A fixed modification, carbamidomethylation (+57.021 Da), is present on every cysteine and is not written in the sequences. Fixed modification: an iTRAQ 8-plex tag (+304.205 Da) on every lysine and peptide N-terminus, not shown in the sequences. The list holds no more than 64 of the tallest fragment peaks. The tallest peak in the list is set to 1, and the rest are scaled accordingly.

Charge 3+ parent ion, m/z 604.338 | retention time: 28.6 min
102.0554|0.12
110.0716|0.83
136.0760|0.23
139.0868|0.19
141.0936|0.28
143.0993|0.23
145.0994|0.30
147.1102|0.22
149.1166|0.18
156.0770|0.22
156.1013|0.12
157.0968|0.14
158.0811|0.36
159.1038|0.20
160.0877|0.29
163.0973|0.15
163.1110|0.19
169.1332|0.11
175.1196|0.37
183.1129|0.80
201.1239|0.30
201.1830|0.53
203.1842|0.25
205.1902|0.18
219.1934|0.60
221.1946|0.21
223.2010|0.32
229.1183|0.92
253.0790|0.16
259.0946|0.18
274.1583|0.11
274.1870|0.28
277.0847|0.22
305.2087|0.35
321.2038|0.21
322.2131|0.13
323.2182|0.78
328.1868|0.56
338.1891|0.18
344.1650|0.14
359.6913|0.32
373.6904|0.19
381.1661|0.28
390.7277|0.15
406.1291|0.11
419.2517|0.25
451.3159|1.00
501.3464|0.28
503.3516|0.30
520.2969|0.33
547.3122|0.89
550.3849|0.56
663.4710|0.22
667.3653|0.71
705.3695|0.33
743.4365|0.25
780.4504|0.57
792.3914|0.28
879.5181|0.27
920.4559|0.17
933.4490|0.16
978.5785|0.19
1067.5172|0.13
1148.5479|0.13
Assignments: y1 +K (451.3159), y2 +V (550.3849), y3 +I (663.4710), b1 +N (419.2517), b2 +Q (547.3122), b4 +PV (743.4365), b7 +M(+15.99)EE (1148.5479), imm. E (102.0554), whole tag (305.2087)
Likeliest peptide: NQPVM(+15.99)EEIVK
Certainty: 99%
Could also be: -
Modifications: oxidation on M5
Molecular formula: C65[13C]14H135N19[15N]2O24S
Cleavages seen: 6 of 9
Precursor neutral mass: 1809.992 Da
Termini: one end was not made by the enzyme
Order not shown by the fragments: P3-V4, M5-E7

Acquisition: The sample material stems from Penaeus vannamei. The sample: material: hepatopancreas; treatment: white spot syndrome virus infection; time: 12 h post infection. Protein cleavage by trypsin. Spectra were acquired on Q Exactive HF.